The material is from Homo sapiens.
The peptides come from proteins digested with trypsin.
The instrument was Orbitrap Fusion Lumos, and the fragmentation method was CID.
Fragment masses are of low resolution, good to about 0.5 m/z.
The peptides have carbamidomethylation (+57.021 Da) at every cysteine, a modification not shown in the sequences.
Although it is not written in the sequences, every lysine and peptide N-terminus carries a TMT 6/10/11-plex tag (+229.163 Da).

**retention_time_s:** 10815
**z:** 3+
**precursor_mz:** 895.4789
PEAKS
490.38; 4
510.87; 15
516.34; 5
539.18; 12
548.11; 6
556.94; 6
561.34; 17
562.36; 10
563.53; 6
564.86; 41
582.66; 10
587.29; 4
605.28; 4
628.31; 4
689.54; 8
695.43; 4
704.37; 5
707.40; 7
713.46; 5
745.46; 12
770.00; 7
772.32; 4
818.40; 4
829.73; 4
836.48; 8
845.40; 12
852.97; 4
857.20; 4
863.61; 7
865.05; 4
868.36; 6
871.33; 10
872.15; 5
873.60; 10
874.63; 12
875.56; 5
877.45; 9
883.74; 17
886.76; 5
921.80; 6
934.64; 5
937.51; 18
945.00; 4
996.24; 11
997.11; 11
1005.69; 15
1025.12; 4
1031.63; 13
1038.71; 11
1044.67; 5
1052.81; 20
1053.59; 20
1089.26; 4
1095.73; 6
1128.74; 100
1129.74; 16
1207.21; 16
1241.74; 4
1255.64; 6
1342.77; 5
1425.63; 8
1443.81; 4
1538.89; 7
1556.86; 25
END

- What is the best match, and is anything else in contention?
  AFLQFTTGCSTLPPGGLANLHPR
Confidence in the match: 99%

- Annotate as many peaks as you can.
  707.40  y6
877.45  y8
934.64  y9
1031.63  y10
516.34  y10(2+)
1128.74  y11
564.86  y11(2+)
1241.74  y12
874.63  y17(2+)
561.34  b3
689.54  b4
836.48  b5
937.51  b6
1038.71  b7
1095.73  b8
1255.64  b9
1443.81  b11
1556.86  b12
1025.12  b18(2+)
1207.21  b21(2+)
713.46  b11-18(2+)
1538.89  b12-18
770.00  b12-18(2+)
1129.74  y11 13C